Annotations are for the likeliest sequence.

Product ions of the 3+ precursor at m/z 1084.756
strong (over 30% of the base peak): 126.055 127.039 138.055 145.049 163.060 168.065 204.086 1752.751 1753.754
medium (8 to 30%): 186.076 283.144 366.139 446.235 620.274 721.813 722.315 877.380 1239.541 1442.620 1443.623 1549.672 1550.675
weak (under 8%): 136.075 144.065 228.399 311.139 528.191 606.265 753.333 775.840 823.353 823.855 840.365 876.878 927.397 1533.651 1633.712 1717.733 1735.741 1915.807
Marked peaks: 446.24 y4, 606.27 y5, 753.33 y6, 840.37 y7, 927.40 y8, 1239.54 y11, 620.27 y11++, 311.14 b2, 283.14 a2, 138.06 oxonium HexNAc fragment, 144.07 oxonium HexNAc fragment, 168.07 oxonium HexNAc-2H2O, 186.08 oxonium HexNAc-H2O, 204.09 oxonium HexNAc, 366.14 oxonium HexHexNAc, 528.19 oxonium Hex2HexNAc, 876.88 Y1++, 1549.67 Y0, 1752.75 Y1, 136.08 imm Y, 877.38 Y1++ 13C, 1550.68 Y0 13C, 1753.75 Y1 13C
Best candidate: YFPTN[+1702.5813]SSFC[+57.0215]PSSR (90%)
Mods: an N-glycan of composition HexNAc2Hex8 on N5 and carbamidomethylation on C9; Molecular formula: C132H202N20O72S; Backbone bonds with an ion: 6 of 12; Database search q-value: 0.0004; Measured neutral mass: 3251.246 Da; Order not shown by the fragments: Y1-F2, P3-N5, P10-R13

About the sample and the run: The study's record names Spodoptera frugiperda and Trichoplusia ni. Experimental condition: strain: Sf9; material: whole cell lysate; medium: IPL-41 medium without additives; time: 4 days; extract: tryptic glycopeptides, IP-HILIC enriched; fraction: IP-HILIC fraction 37. Enzyme: trypsin. MS/MS acquired on Orbitrap Exploris 480.